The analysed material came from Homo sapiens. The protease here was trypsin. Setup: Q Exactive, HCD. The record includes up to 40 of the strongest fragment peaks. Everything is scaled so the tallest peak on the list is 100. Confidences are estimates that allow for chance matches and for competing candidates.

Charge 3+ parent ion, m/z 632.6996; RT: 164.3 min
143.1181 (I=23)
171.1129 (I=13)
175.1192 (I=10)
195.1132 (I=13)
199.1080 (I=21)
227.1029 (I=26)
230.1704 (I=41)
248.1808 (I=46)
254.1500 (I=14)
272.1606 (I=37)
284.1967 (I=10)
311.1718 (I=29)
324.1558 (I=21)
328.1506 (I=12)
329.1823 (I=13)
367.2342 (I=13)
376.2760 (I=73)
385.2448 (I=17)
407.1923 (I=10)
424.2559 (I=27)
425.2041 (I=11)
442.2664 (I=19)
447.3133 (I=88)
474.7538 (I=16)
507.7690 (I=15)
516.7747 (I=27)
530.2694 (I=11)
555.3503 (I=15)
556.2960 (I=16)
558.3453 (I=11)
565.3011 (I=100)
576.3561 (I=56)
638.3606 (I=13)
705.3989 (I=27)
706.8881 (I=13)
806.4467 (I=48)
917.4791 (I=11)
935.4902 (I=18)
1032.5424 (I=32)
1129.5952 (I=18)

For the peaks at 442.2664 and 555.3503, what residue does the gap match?
gap=113.0839; residue=leucine or isoleucine (L/I); residue mass=113.0841

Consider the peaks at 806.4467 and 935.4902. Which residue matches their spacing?
Here the gap is 129.0435, a match for glutamate (E) with its residue mass of 129.0426.

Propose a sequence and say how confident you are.
GIISALLVPPETEEAK(+229.16) [99%]

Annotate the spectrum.
- 565.3011: y8++
- 447.3133: y2
- 376.2760: y1
- 576.3561: y3
- 806.4467: y5
- 230.1704: whole tag
- 272.1606: internal ISA
- 1032.5424: y7
- 516.7747: y7++
- 705.3989: y4
- 424.2559: b5-H2O
- 227.1029: internal PE
- 143.1181: a2
- 199.1080: internal PE-CO
- 324.1558: internal PPE
- 442.2664: b5
- 935.4902: y6
- 1129.5952: y8
- 385.2448: internal IISA
- 556.2960: y8-H2O++
- 555.3503: b6
- 507.7690: y7-H2O++
- 254.1500: internal ISA-H2O
- 195.1132: internal PP
- 171.1129: b2
- 328.1506: internal PET
- 425.2041: internal PPET
- 917.4791: y6-H2O
- 558.3453: y3-H2O
- 284.1967: b3

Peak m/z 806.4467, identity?
m/z 806.4467: y5, the last 5 residues (TEEAK), charge 1+.

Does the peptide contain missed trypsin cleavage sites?
No site was missed.

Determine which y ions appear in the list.
y1, y2, y3, y4, y5, y6, y7 and y8.

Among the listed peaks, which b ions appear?
b2, b3, b5 and b6.